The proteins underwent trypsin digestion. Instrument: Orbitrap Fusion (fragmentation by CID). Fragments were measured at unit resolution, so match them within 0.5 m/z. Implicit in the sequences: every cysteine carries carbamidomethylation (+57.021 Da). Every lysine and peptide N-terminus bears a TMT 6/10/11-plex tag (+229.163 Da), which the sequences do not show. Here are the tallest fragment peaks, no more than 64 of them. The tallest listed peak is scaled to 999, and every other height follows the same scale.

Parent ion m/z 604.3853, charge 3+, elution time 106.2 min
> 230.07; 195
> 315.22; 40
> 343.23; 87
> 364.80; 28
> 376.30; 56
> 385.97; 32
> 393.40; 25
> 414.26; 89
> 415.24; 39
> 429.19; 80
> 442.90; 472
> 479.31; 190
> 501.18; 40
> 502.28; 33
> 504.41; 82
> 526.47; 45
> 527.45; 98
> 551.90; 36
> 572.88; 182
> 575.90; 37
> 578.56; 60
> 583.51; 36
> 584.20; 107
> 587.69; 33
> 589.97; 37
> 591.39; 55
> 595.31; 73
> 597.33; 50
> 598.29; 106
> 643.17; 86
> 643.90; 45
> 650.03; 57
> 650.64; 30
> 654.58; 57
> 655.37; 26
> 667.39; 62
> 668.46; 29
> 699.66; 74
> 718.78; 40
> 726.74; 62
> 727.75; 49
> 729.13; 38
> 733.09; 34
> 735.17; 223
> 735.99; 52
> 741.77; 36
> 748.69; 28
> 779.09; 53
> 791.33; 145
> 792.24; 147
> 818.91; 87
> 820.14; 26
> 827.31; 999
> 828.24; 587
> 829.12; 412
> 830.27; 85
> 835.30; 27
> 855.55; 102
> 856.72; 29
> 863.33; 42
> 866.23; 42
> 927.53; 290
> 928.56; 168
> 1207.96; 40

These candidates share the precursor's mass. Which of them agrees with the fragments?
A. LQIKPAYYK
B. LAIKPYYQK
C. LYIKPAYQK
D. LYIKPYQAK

LAIKPYYQK (B).

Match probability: 99%
Fragment annotation: 442.90 (b4²⁺); 927.53 (y5); 735.17 (y8²⁺); 572.88 (b6²⁺); 928.56 (y5 13C); 527.45 (b3); 414.26 (b2); 343.23 (b1); 643.17 (y6²⁺); 504.41 (y2); 429.19 (y6³⁺); 699.66 (y7²⁺); 667.39 (y3); 654.58 (b7²⁺); 376.30 (y1); 315.22 (a1); 668.46 (y3 13C)